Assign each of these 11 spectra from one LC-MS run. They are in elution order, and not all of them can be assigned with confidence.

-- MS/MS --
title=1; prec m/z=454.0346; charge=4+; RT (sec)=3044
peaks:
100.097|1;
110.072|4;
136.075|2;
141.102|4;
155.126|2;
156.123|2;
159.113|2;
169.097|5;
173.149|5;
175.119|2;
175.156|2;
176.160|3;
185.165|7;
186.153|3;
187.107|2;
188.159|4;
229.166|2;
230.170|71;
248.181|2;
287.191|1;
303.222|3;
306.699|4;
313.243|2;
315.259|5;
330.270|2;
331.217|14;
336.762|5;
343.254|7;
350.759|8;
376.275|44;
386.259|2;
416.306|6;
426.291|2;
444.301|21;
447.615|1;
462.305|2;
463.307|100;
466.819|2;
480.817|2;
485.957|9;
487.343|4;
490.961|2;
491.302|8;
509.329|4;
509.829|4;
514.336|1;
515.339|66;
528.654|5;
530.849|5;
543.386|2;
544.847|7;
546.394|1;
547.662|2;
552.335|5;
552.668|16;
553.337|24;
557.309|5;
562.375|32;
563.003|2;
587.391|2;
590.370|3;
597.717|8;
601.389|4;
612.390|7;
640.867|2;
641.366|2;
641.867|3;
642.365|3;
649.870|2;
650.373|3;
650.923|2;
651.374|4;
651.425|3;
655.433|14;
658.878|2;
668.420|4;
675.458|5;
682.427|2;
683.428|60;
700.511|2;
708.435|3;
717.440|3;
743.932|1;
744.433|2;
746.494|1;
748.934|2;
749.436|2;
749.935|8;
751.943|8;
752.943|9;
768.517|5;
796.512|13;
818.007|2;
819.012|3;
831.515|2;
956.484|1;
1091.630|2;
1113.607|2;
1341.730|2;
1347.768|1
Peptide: [TMT6plex]-LK[TMT6plex]PYGALVDK[TMT6plex] + a sodium ion in place of a proton (+21.982 Da) (site open)
Match probability: 40%
Other candidates: none of these (60%)
Peak identities: 136.08 Y immonium, 230.17 tag ion, 315.26 a1, 343.25 b1, 350.76 b2 2+, 376.28 y1, 480.82 b4 2+, 490.96 y9 3+, 509.33 b5 2+, 509.83 b5 2+ 13C, 544.85 b6 2+, 557.31 y8 2+, 601.39 b7 2+, 650.92 b8 2+, 651.43 b8 2+ 13C, 700.51 b2, 1113.61 y8

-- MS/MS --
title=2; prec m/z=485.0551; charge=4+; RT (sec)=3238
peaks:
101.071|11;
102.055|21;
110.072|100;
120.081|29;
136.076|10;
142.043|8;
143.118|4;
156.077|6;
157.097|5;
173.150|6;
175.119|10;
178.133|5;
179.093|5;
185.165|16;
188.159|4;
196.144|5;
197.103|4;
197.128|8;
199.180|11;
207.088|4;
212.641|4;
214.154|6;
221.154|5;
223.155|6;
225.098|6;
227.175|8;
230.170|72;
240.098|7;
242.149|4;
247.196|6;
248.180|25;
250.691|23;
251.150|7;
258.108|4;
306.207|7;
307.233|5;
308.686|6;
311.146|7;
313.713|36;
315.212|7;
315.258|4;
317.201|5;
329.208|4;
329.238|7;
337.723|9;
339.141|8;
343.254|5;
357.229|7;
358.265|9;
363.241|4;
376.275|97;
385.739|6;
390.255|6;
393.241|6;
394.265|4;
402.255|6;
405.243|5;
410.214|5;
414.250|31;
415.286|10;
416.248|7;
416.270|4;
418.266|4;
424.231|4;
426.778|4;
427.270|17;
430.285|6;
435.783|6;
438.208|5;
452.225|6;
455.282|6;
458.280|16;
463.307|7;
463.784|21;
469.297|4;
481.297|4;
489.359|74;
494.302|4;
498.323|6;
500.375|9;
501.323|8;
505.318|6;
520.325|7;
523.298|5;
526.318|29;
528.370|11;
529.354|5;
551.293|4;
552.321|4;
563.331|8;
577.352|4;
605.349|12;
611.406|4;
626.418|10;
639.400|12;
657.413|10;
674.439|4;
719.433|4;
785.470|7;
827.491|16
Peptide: K[TMT6plex]GLEQLLVGGSHLK[TMT6plex]
Match probability: 90%
Other candidates: [TMT6plex]-KGLEQLLVGGSHLK[TMT6plex] (5%)
These differ only in where the modification sits.
Peak identities (best match): 101.07 Q immonium, 102.06 E immonium, 110.07 H immonium, 157.10 VG internal, 197.10 SH-CO internal, 199.18 LL-CO internal, 207.09 SH-H2O internal, 214.15 QL-CO internal, 223.16 HL-CO internal, 225.10 SH internal, 227.18 LL internal, 230.17 tag ion, 240.10 EQ-H2O internal, 242.15 QL internal, 251.15 HL internal, 258.11 EQ internal, 313.71 y3 2+, 329.21 b4 2+, 339.14 GGSH internal, 357.23 y4 2+, 358.27 y1-H2O, 376.28 y1, 385.74 y5 2+, 393.24 b5 2+, 405.24 y6-H2O 2+, 414.25 y6 2+, 415.29 b2, 463.78 y7 2+, 489.36 y2, 500.38 a3, 520.33 y8 2+, 528.37 b3, 626.42 y3, 639.40 b4-H2O, 657.41 b4, 785.47 b5, 827.49 y6

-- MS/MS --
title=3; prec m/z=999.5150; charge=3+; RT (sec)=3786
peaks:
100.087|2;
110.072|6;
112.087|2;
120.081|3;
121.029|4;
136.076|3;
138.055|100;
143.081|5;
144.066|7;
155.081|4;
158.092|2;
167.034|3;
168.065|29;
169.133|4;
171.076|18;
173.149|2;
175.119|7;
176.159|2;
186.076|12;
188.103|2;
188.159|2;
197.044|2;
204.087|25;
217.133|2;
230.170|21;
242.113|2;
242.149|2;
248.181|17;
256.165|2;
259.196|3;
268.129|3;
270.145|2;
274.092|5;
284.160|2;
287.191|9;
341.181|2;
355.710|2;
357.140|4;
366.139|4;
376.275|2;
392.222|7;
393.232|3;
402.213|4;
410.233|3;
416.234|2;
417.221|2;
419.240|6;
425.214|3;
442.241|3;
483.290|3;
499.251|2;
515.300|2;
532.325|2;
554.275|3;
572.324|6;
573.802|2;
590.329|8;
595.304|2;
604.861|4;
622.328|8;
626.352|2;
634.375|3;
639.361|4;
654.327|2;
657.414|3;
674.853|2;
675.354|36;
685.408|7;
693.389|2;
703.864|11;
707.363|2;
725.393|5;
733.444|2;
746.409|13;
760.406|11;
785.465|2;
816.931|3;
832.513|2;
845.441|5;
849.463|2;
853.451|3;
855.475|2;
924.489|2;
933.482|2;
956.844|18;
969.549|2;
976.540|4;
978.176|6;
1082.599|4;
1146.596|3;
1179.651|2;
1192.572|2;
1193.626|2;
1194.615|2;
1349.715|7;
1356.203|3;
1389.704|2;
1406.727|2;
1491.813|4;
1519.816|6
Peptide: [TMT6plex]-GPP[Oxidation]GRP[Oxidation]GLP[Oxidation]GADGLP[Oxidation]GPP[Oxidation]GTM[Oxidation]LM[Oxidation]LPFR
Match probability: 15%
Other candidates: [TMT6plex]-GPP[Oxidation]GRP[Oxidation]GLP[Oxidation]GADGLP[Oxidation]GP[Oxidation]P[Oxidation]GTM[Oxidation]LMLPFR (10%); [TMT6plex]-GPP[Oxidation]GRP[Oxidation]GLP[Oxidation]GADGLP[Oxidation]GP[Oxidation]P[Oxidation]GTMLM[Oxidation]LPFR (10%); none of these (65%)
These differ only in where the modification sits.
Peak identities (best match): 112.09 R-NH3 immonium, 120.08 F immonium, 158.09 y1-NH3, 175.12 y1, 230.17 tag ion, 242.11 P[Oxidation]GA internal, 259.20 a1, 268.13 PP[Oxidation]G internal, 284.16 P[Oxidation]GL internal, 287.19 b1, 341.18 GLP[Oxidation]G internal, 355.71 b5 2+, 357.14 P[Oxidation]GAD internal, 402.21 y3-NH3, 419.24 y3, 515.30 y4-NH3, 532.33 y4, 573.80 b10-NH3 2+, 622.33 y11-CH4SO 2+, 654.33 y11 2+, 675.35 b12 2+, 693.39 b5-NH3, 703.86 b13 2+, 760.41 b14 2+, 816.93 b15 2+, 845.44 b16 2+, 976.54 b8-NH3, 978.18 parent-CH4SO 3+, 1146.60 y10-CH4SO, 1389.70 b13-NH3, 1406.73 b13, 1491.81 a14, 1519.82 b14

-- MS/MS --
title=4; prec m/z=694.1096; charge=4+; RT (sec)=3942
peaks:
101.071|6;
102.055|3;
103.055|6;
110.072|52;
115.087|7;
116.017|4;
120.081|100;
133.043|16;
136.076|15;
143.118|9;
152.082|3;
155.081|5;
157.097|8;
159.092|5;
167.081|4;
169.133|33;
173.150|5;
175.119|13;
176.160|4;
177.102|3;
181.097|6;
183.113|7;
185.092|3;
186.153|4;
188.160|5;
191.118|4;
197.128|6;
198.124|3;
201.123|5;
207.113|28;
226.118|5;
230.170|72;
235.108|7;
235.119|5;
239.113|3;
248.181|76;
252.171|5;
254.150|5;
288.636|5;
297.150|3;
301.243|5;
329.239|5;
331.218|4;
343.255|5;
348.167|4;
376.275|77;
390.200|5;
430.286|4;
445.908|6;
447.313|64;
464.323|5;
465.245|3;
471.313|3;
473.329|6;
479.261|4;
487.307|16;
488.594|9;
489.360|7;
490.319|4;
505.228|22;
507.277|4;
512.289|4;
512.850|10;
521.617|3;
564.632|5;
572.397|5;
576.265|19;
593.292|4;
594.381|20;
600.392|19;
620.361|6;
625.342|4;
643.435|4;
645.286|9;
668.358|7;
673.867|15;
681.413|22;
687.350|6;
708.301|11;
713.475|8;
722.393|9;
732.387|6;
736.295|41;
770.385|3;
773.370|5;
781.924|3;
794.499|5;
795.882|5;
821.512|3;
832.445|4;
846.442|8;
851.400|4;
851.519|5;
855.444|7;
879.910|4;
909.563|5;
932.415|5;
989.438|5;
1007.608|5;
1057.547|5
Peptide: [TMT6plex]-C[Carbamidomethyl]DAC[Carbamidomethyl]PVGFTGPM[Oxidation]VQGVGISFAK[TMT6plex] picked at isotope +1
Match probability: 65%
Other candidates: [TMT6plex]-C[Carbamidomethyl]DAC[Carbamidomethyl]PVGFTGP[Oxidation]MVQGVGISFAK[TMT6plex] picked at isotope +1 (25%)
These differ only in where the modification sits.
Peak identities (best match): 101.07 Q immonium, 120.08 F immonium, 133.04 C(cam) immonium, 230.17 tag ion, 254.15 PVG internal, 376.28 y1, 390.20 b1, 430.29 y2-NH3, 447.31 y2, 505.23 b2, 576.27 b3, 594.38 y3, 681.41 y4, 708.30 a4, 736.30 b4, 794.50 y5, 851.52 y6, 932.42 b6, 989.44 b7, 1007.61 y8

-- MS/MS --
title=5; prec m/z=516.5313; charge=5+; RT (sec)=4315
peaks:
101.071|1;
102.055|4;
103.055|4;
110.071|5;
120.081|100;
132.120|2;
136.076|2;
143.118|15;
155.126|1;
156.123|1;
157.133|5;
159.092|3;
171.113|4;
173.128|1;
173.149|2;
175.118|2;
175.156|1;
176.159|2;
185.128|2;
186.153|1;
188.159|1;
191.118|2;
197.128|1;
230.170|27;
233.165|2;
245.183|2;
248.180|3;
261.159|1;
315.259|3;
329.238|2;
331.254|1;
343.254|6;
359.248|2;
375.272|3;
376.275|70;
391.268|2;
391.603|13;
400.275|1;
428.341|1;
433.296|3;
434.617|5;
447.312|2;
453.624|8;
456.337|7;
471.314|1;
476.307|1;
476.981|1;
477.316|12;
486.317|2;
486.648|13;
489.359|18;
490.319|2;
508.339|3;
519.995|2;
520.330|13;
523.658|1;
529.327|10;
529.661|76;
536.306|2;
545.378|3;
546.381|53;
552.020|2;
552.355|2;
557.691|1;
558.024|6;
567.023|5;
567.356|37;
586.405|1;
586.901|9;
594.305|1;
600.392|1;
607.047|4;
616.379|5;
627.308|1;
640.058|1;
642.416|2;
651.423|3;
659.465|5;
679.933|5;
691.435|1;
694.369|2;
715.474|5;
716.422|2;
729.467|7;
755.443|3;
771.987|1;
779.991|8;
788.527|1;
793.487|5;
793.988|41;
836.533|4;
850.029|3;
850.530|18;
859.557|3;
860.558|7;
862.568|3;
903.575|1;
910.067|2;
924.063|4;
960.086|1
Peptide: [TMT6plex]-K[TMT6plex]LK[TMT6plex]DEGVELFAIGIK[TMT6plex] picked at isotope +2
Match probability: 98%
Peak identities: 102.06 E immonium, 120.08 F immonium, 143.12 IG-CO internal, 157.13 AI-CO internal, 171.11 IG internal, 185.13 AI internal, 230.17 tag ion, 233.17 LF-CO internal, 245.18 y2 2+, 261.16 LF internal, 359.25 y1-NH3, 376.28 y1, 391.60 b4 3+, 434.62 b5 3+, 453.62 b6 3+, 486.65 b7 3+, 489.36 y2, 529.66 b8 3+, 546.38 y3, 567.36 b9 3+, 586.90 b4 2+, 616.38 b10 3+, 640.06 b11 3+, 642.42 b5-H2O 2+, 651.42 b5 2+, 659.47 y4, 679.93 b6 2+, 729.47 b7 2+, 793.99 b8 2+, 850.53 b9 2+, 924.06 b10 2+

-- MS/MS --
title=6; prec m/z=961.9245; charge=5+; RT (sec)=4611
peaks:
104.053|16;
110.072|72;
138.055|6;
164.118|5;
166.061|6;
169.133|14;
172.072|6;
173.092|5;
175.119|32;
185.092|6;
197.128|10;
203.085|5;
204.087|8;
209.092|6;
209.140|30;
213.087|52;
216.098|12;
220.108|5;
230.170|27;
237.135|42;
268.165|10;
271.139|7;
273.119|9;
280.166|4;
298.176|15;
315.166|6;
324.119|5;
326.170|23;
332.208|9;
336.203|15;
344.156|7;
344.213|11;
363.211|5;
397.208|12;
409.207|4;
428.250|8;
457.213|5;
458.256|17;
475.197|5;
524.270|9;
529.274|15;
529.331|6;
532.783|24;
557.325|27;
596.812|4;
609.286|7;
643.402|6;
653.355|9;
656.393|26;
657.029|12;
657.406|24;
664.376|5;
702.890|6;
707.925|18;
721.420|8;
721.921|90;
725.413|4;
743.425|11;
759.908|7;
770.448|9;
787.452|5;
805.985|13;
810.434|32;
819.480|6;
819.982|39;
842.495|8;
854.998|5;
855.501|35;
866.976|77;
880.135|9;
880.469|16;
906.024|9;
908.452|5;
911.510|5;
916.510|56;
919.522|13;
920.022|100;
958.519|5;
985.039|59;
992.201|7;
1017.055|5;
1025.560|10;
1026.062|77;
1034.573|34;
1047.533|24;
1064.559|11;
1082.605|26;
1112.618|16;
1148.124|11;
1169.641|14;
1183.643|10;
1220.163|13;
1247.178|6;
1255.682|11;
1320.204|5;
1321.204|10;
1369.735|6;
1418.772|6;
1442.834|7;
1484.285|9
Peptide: [TMT6plex]-NNVVSVNK[TMT6plex]EPVAEPDIMATNGVVHVITNVLQPPANRPQER picked at isotope +1
Match probability: 98%
Peak identities: 104.05 M immonium, 110.07 H immonium, 169.13 PV-CO internal, 172.07 NG internal, 173.09 AT internal, 175.12 y1, 185.09 PD-CO internal, 197.13 PV internal, 203.09 MA internal, 209.14 VH-CO internal, 213.09 PD internal, 216.10 TN internal, 230.17 tag ion, 237.14 VH internal, 268.17 PVA internal, 271.14 NGV internal, 273.12 TNG internal, 315.17 TNV internal, 326.17 EPV internal, 336.20 VVH internal, 344.16 ATNG internal, 344.21 b1, 397.21 EPVA internal, 428.25 VITN internal, 457.21 PDIM internal, 458.26 b2, 524.27 y9-NH3 2+, 529.27 y4, 529.33 a3, 532.78 y9 2+, 557.33 b3, 596.81 y10 2+, 609.29 PVAEPD internal, 653.36 y11 2+, 656.39 b4, 657.03 y17 3+, 657.41 b8 2+, 702.89 y12 2+, 721.92 b9 2+, 725.41 b5-H2O, 743.43 b5, 759.91 y13 2+, 770.45 b10 2+, 810.43 y14 2+, 819.98 b11 2+, 842.50 b6, 855.50 b12 2+, 866.98 y15 2+, 911.51 b13-NH3 2+, 916.51 y16 2+, 920.02 b13 2+, 985.04 y17 2+, 1017.06 b15-H2O 2+, 1025.56 y18-H2O 2+, 1026.06 b15 2+, 1034.57 y18 2+, 1047.53 y9-NH3, 1064.56 y9, 1082.61 b16 2+, 1112.62 y20 2+, 1148.12 b17 2+, 1169.64 y21 2+, 1183.64 b18 2+, 1220.16 y22 2+, 1247.18 y23-NH3 2+, 1255.68 y23 2+, 1321.20 y24 2+, 1418.77 b23 2+, 1442.83 b9

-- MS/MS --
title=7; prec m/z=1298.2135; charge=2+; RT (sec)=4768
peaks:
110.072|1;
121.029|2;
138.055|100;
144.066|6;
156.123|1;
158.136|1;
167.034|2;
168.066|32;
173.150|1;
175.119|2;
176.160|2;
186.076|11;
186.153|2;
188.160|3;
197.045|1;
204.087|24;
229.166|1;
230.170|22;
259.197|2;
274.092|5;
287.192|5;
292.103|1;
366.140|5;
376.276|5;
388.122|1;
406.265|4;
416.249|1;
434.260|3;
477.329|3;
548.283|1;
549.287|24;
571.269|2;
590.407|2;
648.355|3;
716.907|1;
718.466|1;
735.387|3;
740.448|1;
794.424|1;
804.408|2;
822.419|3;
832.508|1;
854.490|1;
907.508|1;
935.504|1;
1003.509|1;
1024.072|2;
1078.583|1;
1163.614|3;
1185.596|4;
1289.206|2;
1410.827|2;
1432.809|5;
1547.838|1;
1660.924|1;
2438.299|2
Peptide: no peptide assigned

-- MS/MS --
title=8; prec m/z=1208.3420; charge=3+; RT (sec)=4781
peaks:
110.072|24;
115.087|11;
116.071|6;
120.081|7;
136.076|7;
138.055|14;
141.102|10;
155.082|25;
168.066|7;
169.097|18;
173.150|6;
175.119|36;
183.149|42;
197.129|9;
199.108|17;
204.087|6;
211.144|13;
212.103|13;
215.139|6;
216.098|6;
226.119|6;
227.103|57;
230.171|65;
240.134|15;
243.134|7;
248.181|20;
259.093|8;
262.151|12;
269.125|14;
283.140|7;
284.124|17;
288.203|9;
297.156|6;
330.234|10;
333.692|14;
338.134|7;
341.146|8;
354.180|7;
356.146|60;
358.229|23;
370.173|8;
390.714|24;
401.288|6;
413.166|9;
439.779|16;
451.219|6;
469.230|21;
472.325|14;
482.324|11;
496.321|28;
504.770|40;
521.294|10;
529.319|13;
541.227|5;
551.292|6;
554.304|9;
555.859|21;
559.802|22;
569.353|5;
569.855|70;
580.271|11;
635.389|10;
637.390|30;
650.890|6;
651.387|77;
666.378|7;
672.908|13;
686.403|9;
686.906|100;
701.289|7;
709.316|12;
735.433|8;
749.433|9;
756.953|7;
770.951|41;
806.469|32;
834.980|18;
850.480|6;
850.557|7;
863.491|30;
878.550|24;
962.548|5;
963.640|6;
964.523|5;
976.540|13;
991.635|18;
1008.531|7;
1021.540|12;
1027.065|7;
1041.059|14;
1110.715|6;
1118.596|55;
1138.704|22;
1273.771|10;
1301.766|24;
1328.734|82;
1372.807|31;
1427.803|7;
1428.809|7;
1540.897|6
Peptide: [TMT6plex]-QYK[TMT6plex]LFYAPAAGGPEELVPIPGNTNYAILR picked at isotope +2
Match probability: 99%
Peak identities: 120.08 F immonium, 136.08 Y immonium, 141.10 AP-CO internal, 155.08 GP internal, 169.10 AP internal, 175.12 y1, 183.15 PI-CO internal, 197.13 VP internal, 199.11 PE-CO internal, 211.14 PI internal, 212.10 GGP internal, 215.14 EL-CO internal, 216.10 NT internal, 227.10 PE internal, 230.17 tag ion, 240.13 APA internal, 243.13 EL internal, 259.09 EE internal, 269.13 PGN internal, 283.14 AGGP internal, 284.12 GPE internal, 288.20 y2, 297.16 PAAG internal, 330.23 a1, 338.13 PEE-H2O internal, 341.15 GGPE internal, 354.18 PAAGG internal, 356.15 PEE internal, 358.23 b1, 370.17 PGNT internal, 401.29 y3, 413.17 GPEE internal, 439.78 b3 2+, 469.23 PEEL internal, 472.33 y4, 496.32 b4 2+, 521.29 b2, 551.29 y10-NH3 2+, 559.80 y10 2+, 569.86 b5 2+, 635.39 y5, 651.39 b6 2+, 686.91 b7 2+, 735.43 b8 2+, 749.43 y6, 770.95 b9 2+, 806.47 b10 2+, 834.98 b11 2+, 850.48 y7, 850.56 a3, 863.49 b12 2+, 878.55 b3, 963.64 a4, 964.52 y8, 976.54 b14 2+, 991.64 b4, 1021.54 y9, 1041.06 b15 2+, 1110.72 a5, 1118.60 y10, 1138.70 b5, 1273.77 a6, 1301.77 b6, 1328.73 y12, 1372.81 b7, 1427.80 y13, 1428.81 y13 13C, 1540.90 b9

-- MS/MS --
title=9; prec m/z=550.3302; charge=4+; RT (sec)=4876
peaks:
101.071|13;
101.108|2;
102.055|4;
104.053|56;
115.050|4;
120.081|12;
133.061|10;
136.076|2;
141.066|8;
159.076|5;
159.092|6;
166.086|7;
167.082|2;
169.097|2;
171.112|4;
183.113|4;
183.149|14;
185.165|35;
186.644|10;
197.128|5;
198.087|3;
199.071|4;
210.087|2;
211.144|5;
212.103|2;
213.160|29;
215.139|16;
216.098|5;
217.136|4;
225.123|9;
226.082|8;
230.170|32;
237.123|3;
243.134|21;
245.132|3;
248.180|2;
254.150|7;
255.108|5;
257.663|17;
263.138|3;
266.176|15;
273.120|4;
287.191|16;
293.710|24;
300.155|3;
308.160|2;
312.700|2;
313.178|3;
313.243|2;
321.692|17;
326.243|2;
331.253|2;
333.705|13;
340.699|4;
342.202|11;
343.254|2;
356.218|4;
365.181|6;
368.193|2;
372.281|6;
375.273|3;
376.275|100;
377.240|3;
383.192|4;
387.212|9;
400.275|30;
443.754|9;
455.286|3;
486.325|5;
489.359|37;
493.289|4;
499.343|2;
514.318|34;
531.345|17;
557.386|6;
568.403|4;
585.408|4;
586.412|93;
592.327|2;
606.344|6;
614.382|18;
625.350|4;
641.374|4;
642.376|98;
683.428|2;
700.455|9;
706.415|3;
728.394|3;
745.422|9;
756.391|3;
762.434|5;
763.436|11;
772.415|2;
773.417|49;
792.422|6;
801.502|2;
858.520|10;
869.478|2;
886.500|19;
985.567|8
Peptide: [TMT6plex]-GLNQMIVIELGTNPLK[TMT6plex]
Match probability: 99%
Peak identities: 101.07 Q immonium, 102.06 E immonium, 104.05 M immonium, 141.07 GT-H2O internal, 159.08 GT internal, 171.11 LG internal, 183.15 PL-CO internal, 185.17 IV-CO internal, 198.09 TN-H2O internal, 211.14 PL internal, 212.10 NP internal, 213.16 IV internal, 215.14 IE-CO internal, 216.10 TN internal, 217.14 MI-CO internal, 225.12 IE-H2O internal, 230.17 tag ion, 243.13 IE internal, 245.13 MI internal, 255.11 GTN-H2O internal, 273.12 GTN internal, 287.19 b1, 293.71 y3 2+, 300.16 ELG internal, 326.24 IVI internal, 342.20 VIE internal, 356.22 IEL internal, 372.28 a2, 376.28 y1, 400.28 b2, 455.29 IVIE internal, 486.33 a3, 489.36 y2, 514.32 b3, 568.40 y3-H2O, 586.41 y3, 614.38 a4, 625.35 b4-NH3, 642.38 b4, 683.43 y4-NH3, 700.46 y4, 745.42 a5, 756.39 b5-NH3, 773.42 b5, 801.50 y5, 858.52 y6, 869.48 b6-NH3, 886.50 b6, 985.57 b7

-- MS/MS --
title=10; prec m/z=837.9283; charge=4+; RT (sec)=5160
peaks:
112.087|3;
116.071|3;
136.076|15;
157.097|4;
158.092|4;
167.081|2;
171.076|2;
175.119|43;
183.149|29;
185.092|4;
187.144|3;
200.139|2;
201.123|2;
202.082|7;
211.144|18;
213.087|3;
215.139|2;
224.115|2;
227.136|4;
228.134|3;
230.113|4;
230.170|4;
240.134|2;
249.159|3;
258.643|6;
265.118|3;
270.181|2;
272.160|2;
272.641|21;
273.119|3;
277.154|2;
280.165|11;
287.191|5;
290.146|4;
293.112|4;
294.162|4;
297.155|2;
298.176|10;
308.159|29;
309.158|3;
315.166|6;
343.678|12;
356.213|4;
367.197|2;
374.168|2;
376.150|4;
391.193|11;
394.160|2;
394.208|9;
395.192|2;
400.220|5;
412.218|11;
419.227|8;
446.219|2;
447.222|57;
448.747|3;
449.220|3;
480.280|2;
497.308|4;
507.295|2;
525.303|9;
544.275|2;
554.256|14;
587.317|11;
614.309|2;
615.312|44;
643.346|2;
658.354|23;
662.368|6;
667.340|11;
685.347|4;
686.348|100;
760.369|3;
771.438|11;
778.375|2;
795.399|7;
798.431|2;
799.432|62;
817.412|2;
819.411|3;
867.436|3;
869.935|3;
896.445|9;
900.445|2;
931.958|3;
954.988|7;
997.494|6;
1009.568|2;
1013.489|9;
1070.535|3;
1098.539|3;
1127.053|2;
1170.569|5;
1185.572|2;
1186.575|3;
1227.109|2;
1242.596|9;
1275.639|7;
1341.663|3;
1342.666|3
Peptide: no confident match

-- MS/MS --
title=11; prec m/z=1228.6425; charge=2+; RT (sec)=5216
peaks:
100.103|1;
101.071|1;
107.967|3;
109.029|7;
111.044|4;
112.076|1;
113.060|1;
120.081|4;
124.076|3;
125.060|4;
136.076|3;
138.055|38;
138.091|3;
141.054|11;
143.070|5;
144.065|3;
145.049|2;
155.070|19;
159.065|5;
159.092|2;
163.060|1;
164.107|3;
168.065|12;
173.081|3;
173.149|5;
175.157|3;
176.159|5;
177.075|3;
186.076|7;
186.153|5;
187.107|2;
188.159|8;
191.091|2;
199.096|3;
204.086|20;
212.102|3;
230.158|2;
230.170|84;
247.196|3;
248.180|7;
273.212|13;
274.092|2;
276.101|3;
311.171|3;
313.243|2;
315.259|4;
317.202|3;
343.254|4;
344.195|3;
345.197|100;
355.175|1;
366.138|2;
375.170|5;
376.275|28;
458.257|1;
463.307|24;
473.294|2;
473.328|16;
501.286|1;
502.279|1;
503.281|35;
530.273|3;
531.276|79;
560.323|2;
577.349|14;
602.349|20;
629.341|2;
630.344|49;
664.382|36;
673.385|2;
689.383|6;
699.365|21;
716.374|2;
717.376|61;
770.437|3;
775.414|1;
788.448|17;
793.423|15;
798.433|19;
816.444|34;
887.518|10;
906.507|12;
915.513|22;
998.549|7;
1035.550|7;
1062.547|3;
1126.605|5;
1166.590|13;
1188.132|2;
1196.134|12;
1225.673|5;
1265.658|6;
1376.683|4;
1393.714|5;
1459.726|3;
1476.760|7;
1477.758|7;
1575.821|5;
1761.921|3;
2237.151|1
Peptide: [TMT6plex]-DWVSVVM[Oxidation]QVMELESNSK[TMT6plex] picked at isotope +1
Match probability: 90%
Peak identities: 101.07 Q immonium, 159.09 W immonium, 187.11 VS internal, 230.17 tag ion, 276.10 M[Oxidation]Q internal, 317.20 a1, 345.20 b1, 375.17 VM[Oxidation]Q internal, 376.28 y1, 463.31 y2, 503.28 a2, 531.28 b2, 560.32 y3-NH3, 577.35 y3, 602.35 a3, 630.34 b3, 664.38 y4, 689.38 a4, 699.37 b4-H2O, 717.38 b4, 775.41 y5-H2O, 788.45 a5, 793.42 y5, 798.43 b5-H2O, 816.44 b5, 887.52 a6, 906.51 y6, 915.51 b6, 998.55 b7-CH4SO, 1035.55 y7, 1062.55 b7, 1126.61 b8-CH4SO, 1166.59 y8, 1196.13 parent-CH4SO 2+, 1225.67 b9-CH4SO, 1265.66 y9, 1376.68 y10-NH3, 1393.71 y10, 1476.76 y11-CH4SO, 1477.76 y11-CH4SO 13C, 1575.82 y12-CH4SO, 1761.92 y14-CH4SO

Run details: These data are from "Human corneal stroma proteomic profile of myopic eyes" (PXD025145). Taxon: Homo sapiens. Cross-sectional case-control study comparing the corneal stroma proteome of eyes with low versus high myopia, using lenticules removed during small incision lenticule extraction surgery. Nine eyes per group were pooled into three mixtures per group, labelled with TMT and analysed together in one multiplex split into fractions; key proteins were validated by PRM. Conditions of this sample: run type: fraction series; material: corneal stroma tissue (surgical lenticule); clinical group: myopia; tmt channels: low myopia (3 pools) and high myopia (3 pools); fraction: fraction 14. Digestion protease: trypsin. Tandem mass spectra were obtained on Q Exactive by means of HCD fragmentation.